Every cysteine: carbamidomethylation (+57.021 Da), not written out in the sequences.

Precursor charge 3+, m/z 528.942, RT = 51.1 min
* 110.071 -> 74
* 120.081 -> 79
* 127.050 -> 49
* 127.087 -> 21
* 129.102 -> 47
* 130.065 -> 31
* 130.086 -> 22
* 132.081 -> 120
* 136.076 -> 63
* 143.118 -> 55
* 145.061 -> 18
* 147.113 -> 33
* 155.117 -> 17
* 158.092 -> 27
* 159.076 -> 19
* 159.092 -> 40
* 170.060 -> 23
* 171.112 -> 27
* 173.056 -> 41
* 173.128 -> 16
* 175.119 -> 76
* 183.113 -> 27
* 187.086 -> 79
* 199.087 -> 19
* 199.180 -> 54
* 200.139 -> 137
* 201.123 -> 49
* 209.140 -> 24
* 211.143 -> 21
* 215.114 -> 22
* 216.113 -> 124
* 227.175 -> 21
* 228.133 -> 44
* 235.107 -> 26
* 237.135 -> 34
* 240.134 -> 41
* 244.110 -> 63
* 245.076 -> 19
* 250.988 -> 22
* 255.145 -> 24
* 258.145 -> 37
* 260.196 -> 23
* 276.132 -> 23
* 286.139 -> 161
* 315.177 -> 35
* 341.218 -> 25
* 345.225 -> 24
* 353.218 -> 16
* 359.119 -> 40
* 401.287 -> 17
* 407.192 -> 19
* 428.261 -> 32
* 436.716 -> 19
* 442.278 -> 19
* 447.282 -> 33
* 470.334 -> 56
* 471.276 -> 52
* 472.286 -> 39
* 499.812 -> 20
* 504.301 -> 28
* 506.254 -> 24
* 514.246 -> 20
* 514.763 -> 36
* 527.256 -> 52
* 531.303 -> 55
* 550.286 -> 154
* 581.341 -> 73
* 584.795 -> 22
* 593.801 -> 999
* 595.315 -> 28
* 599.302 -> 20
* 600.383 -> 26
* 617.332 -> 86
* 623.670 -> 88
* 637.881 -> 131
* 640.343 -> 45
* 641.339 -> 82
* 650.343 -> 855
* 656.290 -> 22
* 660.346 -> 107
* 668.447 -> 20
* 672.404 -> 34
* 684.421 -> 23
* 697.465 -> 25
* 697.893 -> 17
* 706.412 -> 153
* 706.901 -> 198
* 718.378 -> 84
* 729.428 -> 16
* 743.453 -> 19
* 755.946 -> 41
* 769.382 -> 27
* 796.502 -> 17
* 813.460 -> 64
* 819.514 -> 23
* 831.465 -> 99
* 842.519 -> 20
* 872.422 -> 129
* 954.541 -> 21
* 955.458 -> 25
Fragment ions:
143.12  internal-LG-28
145.06  a2
158.09  y1-17
159.08  internal-SA
159.09  imm W
171.11  internal-LG
173.06  b2
173.13  internal-LS-28
175.12  y1
183.11  internal-LS-18
199.18  internal-IL-28
201.12  internal-LS
215.11  y2-17
227.18  internal-IL
245.08  internal-DE
258.15  a3
286.14  b3
315.18  internal-SAR
345.23  y3
428.26  internal-LSAR
436.72  y7^2
506.25  y8-17^2
514.76  y8^2
531.30  y4
550.29  y9^2
584.80  y10-18^2
593.80  y10^2
641.34  y11-18^2
650.34  y11^2
660.35  y5
872.42  y7
Proposed sequence: GDILSARPDEWLGR - very strong
Modified residues: none | Theoretical neutral mass: 1583.8056 Da | Taxon: Homo sapiens | Stretches of unproven order: G1-D2, P8-D9, L12-G13

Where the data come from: The sample under study is from Homo sapiens. The digestion used trypsin. The fragmentation method was HCD.